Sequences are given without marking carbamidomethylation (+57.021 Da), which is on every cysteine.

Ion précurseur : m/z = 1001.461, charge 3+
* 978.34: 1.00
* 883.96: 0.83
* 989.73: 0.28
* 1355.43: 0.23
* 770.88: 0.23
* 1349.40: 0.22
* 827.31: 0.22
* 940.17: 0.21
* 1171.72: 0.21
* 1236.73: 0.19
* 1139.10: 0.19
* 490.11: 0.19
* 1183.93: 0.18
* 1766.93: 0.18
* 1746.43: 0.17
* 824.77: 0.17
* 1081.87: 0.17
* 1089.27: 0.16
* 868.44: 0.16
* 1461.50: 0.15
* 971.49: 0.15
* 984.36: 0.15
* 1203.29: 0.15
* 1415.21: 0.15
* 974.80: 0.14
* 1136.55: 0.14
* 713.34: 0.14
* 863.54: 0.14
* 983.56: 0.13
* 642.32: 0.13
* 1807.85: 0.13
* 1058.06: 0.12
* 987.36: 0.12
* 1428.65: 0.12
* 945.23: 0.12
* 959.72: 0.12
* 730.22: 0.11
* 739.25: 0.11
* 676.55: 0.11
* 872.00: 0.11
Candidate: TPDVDNPEQPFDALNIEECSLTQQNK, probable
PTMs: only the fixed ones
Theoretical neutral mass: 3001.3611 Da
From protein: DmX-like protein 1 (DMXL1, Q9Y485)
Protein's organism: Homo sapiens
Residues whose order the peaks leave open: T1-N6, Q9-D12, A13-N15, C19-S20, L21-N25
Matched peaks:
* 978.34: 1.00 y8
* 883.96: 0.83 b16^2+
* 989.73: 0.28 ?
* 1355.43: 0.23 b12
* 770.88: 0.23 ?
* 1349.40: 0.22 y11
* 827.31: 0.22 b15^2+
* 940.17: 0.21 ?
* 1171.72: 0.21 ?
* 1236.73: 0.19 y10
* 1139.10: 0.19 ?
* 490.11: 0.19 ?
* 1183.93: 0.18 b21-H2O^2+
* 1766.93: 0.18 b16
* 1746.43: 0.17 ?
* 824.77: 0.17 y14^2+
* 1081.87: 0.17 ?
* 1089.27: 0.16 ?
* 868.44: 0.16 b8
* 1461.50: 0.15 ?
* 971.49: 0.15 ?
* 984.36: 0.15 ?
* 1203.29: 0.15 ?
* 1415.21: 0.15 ?
* 974.80: 0.14 ?
* 1136.55: 0.14 b20^2+
* 713.34: 0.14 y6-H2O
* 863.54: 0.14 ?
* 983.56: 0.13 ?
* 642.32: 0.13 b6
* 1807.85: 0.13 ?
* 1058.06: 0.12 ?
* 987.36: 0.12 ?
* 1428.65: 0.12 b25^2+
* 945.23: 0.12 ?
* 959.72: 0.12 ?
* 730.22: 0.11 ?
* 739.25: 0.11 b7
* 676.55: 0.11 ?
* 872.00: 0.11 ?

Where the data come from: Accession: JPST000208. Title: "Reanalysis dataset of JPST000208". Sample source (organism): Homo sapiens. The peptides result from digestion with trypsin. These spectra were measured on LTQ Orbitrap Velos. Fragment m/z values are accurate only to about 0.5.